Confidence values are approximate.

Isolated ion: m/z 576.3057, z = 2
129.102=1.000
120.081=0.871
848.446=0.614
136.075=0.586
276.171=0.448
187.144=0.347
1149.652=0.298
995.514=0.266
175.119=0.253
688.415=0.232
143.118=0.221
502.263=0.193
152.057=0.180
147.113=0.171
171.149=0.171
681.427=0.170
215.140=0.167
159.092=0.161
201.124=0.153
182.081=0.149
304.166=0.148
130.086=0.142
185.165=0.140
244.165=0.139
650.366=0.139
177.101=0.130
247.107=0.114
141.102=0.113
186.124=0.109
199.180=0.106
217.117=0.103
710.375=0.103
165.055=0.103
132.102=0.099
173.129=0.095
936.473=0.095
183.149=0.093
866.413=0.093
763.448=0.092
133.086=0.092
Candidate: [Carbamidomethyl]-VFC[Carbamidomethyl]IGPVFR, moderate, 80%; alternatively something else, very low, 20%
Observed mass: 1150.597 Da
Interpreted peaks: {"a1": 129.102, "imm F": 120.081, "y7": 848.446, "a2": 276.171, "y8": 995.514, "y1": 175.119, "y6": 688.415, "b2": 304.166}

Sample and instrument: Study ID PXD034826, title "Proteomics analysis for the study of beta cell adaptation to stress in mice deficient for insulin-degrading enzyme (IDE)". The origin of the sample is Mus musculus. Sample conditions: strain: NOD; material: pancreatic islets. The protein sample was treated with trypsin for digestion. Instrument used: timsTOF. The software merged each recognised isotope cluster into one peak at charge 1.